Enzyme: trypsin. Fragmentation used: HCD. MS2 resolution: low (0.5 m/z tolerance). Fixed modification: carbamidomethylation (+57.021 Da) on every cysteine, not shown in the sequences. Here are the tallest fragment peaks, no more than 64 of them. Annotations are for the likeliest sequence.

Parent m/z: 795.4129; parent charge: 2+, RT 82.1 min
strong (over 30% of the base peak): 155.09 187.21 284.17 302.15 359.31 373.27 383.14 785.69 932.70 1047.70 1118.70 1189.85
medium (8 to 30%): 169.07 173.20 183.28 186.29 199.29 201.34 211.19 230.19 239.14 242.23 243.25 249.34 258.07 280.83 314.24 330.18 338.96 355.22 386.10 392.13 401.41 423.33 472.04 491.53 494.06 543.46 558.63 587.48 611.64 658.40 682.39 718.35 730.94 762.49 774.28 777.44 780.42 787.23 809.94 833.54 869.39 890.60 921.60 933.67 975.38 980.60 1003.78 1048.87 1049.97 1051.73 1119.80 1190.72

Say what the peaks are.
y11 1189.85; y8 932.70; y7 785.69; y10 1118.70; b3-H2O 284.17; b3 302.15; b4-H2O 383.14; a4 373.27; y9 1047.70; b2-H2O 155.09; y3 359.31; b2 173.20; b7 658.40; b6 543.46; y9 iso1 1048.87; b4 401.41; y5 587.48; y8 iso1 933.67; y11 iso1 1190.72; y10 iso1 1119.80

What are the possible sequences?
ATEVAADFPTVEALR
Posterior probability: 99%

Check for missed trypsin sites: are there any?
Zero.

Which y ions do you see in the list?
y3, y5, y7, y8, y9, y10 and y11.

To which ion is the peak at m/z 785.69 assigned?
The signal at m/z 785.69 is annotated y7: the last 7 residues (PTVEALR), charge 1+.